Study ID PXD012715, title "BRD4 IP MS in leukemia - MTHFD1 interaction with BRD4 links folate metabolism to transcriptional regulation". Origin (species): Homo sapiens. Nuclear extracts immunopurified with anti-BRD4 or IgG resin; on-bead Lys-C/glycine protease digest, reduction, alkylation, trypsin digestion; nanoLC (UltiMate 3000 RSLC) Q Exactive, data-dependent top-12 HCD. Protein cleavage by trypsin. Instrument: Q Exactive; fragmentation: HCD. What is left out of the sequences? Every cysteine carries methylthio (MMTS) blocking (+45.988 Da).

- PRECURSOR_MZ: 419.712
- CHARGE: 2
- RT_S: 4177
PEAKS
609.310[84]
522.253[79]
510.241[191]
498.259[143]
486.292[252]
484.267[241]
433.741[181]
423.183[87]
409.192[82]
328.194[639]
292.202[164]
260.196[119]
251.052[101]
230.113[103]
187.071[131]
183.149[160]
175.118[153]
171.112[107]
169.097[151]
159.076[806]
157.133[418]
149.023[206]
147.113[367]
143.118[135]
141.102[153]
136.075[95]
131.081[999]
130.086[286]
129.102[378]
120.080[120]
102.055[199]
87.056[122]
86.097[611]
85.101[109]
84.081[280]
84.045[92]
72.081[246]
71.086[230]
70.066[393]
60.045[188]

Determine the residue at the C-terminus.
The residue is lysine (K).

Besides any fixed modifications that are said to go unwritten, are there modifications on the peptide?
No modifications to list.

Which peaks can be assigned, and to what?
{"60.045": "a_1", "72.081": "imm(V)", "84.081": "imm(K-NH3)", "86.097": "imm(L/I)", "129.102": "y_1-H2O", "130.086": "y_1-NH3", "131.081": "a_2", "143.118": "internal-AV-CO", "147.113": "y_1", "159.076": "b_2", "171.112": "internal-AV", "230.113": "b_3", "251.052": "internal-TC", "260.196": "y_2", "409.192": "y_3", "510.241": "y_4", "609.310": "y_5"}

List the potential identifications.
SAAVTCLK
Match confidence: 0.99
Next best: none

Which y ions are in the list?
y1, y2, y3, y4 and y5.

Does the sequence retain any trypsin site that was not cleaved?
No missed cleavages.

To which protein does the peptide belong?
Serine-protein kinase ATM (ATM, Q13315), residues 1731 to 1738.